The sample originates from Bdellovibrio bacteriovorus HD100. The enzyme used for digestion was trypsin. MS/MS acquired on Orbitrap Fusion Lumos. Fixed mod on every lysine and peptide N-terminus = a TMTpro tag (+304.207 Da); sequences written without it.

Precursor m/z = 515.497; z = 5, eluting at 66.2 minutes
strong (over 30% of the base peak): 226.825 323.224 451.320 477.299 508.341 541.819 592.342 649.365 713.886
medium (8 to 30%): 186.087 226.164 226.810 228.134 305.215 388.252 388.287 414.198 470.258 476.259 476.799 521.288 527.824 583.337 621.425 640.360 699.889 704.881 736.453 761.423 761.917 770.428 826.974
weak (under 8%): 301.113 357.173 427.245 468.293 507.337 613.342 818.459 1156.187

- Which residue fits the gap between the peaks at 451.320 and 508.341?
  The gap equals 57.021 and corresponds to glycine (G), which has a residue mass of 57.021.

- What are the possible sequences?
  TDKETNEILNADLGK
Confidence in the match: 99%

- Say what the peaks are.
  186.09	int(NA)
226.16	y1++
228.13	int(LN)
301.11	int(NAD)
305.22	tag ion
357.17	int(NEI)
414.20	int(LNAD)
451.32	y1
468.29	b3-H2O++
470.26	int(NEIL)
477.30	b3++
508.34	y2
521.29	b2
541.82	b4++
583.34	b5-H2O++
592.34	b5++
621.43	y3
640.36	b6-H2O++
649.37	b6++
704.88	b7-H2O++
713.89	b7++
736.45	y4
761.42	b8-H2O++
761.92	b8-NH3++
770.43	b8++
818.46	b9-NH3++
826.97	b9++

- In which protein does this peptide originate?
  Protein-export membrane protein SecF (secF, Q6MKZ3), residues 100 to 114.